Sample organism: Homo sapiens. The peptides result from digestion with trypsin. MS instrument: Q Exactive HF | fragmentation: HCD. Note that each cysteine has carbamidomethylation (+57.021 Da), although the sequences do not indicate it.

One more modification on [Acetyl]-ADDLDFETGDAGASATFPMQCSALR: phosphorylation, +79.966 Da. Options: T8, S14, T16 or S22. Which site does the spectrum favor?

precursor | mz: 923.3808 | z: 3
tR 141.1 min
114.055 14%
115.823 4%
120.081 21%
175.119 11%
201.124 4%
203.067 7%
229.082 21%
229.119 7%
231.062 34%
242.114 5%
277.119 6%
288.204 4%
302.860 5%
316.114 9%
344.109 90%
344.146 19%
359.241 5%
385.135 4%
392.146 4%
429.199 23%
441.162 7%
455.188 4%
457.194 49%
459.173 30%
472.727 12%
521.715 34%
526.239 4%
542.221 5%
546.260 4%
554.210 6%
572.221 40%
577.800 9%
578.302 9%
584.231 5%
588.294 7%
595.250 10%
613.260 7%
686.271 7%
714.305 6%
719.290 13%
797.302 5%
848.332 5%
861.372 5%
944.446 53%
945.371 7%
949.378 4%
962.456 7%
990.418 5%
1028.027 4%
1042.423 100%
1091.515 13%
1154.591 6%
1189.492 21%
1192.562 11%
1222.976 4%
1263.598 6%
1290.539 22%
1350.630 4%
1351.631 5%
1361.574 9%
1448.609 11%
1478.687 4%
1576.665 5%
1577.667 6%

Site assignment: S22 ([Acetyl]-ADDLDFETGDAGASATFPMQCS[Phospho]ALR). Putting the modification on S22 matches y(8)(2+) at 521.715, y(8) at 1042.423 and y(9) at 1189.492; putting it on T16 does not. A modification at S22 accounts for y(8)(2+) at 521.715, y(8) at 1042.423 and y(10) at 1290.539, whereas one at S14 does not. The assignment to S22 agrees with y(8)(2+) at 521.715, y(8) at 1042.423 and y(10) at 1290.539, while the assignment to T8 does not.

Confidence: high, 99%
Assigned peaks: y(1) 175.119, y(2) 288.204, y(3) 359.241, y(4) 526.239, y(5) 686.271, y(7) 945.371, y(8) 1042.423, y(8)(2+) 521.715, y(9) 1189.492, y(9)(2+) 595.250, y(10) 1290.539, y(11) 1361.574, y(12) 1448.609, y(14) 1576.665, b(1) 114.055, b(2) 229.082, b(3) 344.109, b(4) 457.194, b(5) 572.221, b(6) 719.290, b(7) 848.332, b(8) 949.378, y(5)-H3PO4 588.294, y(6)-NH3 797.302, y(8)-H3PO4 944.446, y(8)-H3PO4(2+) 472.727, y(9)-H3PO4 1091.515, y(9)-H3PO4(2+) 546.260, y(10)-H3PO4 1192.562, y(11)-H3PO4 1263.598, y(12)-H3PO4 1350.630, y(14)-H3PO4 1478.687, b(5)-H2O 554.210, a(3) 316.114, a(4) 429.199, int DL-CO 201.124, int DD-CO 203.067, int DL 229.119, int DD 231.062, int FE 277.119, int DDL 344.146, int DFE 392.146, int DDLD 459.173, imm(F) 120.081, y(12)-H3PO4 isotope 1351.631, y(14) isotope 1577.667